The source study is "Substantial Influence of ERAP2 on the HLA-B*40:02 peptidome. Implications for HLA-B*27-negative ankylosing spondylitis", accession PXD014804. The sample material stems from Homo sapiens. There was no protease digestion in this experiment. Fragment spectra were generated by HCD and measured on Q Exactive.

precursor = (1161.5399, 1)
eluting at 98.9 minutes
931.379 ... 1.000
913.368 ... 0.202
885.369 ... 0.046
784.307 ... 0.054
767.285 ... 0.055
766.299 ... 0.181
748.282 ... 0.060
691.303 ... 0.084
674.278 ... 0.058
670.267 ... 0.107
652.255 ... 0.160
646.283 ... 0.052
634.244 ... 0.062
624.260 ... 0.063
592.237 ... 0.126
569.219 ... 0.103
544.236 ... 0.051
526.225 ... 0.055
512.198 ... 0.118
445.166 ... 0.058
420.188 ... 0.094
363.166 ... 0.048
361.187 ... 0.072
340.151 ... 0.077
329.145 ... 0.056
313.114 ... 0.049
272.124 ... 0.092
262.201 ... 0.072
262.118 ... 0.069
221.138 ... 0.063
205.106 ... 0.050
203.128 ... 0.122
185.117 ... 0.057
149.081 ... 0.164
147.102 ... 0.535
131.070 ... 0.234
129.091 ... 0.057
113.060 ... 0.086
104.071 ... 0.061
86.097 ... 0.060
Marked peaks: [(340.151, "b3 +(pyro)-QEV"), (512.198, "b5 +GD"), (569.219, "b6 +G"), (670.267, "b7 +T"), (784.307, "b8 +N"), (931.379, "b9 +F"), (652.255, "b7-H2O"), (766.299, "b8-H2O"), (767.285, "b8-NH3"), (913.368, "b9-H2O"), (262.118, "internal NF"), (272.124, "internal VGD"), (329.145, "internal VGDG"), (361.187, "internal NFV"), (363.166, "internal TNF"), (420.188, "internal GTNF"), (86.097, "Imm-L/I")]
Best candidate: (pyro)-QEVGDGTNFVL
Match probability: 0.99
Modifications: cyclisation to pyroglutamate on the N-terminus
Molecular formula: C51H76N12O19
Calculated monoisotopic mass: 1160.5350 Da
Matched intensity: 53%
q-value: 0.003
From protein: T-complex protein 1 subunit theta (CCT8, P50990)
Position in protein: 95-105
Protein's organism: Homo sapiens
Precursor neutral mass: 1160.533 Da
Order not shown by the fragments: Q1-V3, G4-D5, V10-L11